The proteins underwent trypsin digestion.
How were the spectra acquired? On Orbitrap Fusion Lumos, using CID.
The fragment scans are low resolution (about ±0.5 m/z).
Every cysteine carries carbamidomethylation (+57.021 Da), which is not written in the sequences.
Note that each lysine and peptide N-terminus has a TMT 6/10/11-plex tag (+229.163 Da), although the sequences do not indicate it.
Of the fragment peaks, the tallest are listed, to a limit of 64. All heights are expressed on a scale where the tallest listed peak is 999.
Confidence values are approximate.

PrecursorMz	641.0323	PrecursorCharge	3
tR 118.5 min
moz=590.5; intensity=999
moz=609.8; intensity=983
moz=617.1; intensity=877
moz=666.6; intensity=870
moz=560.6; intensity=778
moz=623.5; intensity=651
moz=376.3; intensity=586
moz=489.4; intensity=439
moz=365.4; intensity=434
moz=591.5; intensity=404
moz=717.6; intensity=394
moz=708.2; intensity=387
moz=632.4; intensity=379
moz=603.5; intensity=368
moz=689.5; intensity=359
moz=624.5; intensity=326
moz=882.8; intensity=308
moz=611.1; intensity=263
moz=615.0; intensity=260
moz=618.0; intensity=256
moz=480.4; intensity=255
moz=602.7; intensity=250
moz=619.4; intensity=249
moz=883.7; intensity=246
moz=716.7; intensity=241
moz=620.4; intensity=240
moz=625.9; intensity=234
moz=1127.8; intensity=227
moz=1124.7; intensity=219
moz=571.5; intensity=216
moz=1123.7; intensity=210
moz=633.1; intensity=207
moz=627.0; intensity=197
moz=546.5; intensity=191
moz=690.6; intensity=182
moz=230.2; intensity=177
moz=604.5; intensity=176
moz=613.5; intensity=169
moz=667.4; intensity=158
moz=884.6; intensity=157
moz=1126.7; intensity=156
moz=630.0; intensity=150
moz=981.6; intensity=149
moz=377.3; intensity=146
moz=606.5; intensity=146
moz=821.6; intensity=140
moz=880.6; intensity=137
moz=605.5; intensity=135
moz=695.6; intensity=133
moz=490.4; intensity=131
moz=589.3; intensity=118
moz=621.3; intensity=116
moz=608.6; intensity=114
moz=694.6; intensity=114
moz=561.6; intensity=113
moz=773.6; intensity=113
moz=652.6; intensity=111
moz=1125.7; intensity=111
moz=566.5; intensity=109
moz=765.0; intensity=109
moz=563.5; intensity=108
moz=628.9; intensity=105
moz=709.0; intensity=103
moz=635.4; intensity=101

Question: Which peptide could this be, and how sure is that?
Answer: VREDTECLVTIK
How sure: very strong

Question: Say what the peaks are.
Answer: b4^2+ (365.4), y1 (376.3), y1 13C (377.3), b6^2+ (480.4), y2 (489.4), y2 13C (490.4), y7^2+ (546.5), b7^2+ (560.6), y3 (590.5), y3 13C (591.5), b8^2+ (617.1), precursor-H2O^3+ (635.4), b9^2+ (666.6), y4 (689.5), y4 13C (690.6), b11^2+ (773.6)

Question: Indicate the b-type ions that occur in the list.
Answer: b4, b6, b7, b8, b9 and b11.

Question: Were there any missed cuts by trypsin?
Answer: Total missed: 1 (after R2).

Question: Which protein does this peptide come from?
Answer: Microtubule cross-linking factor 1 (Mtcl1, Q3UHU5), residues 799 to 810.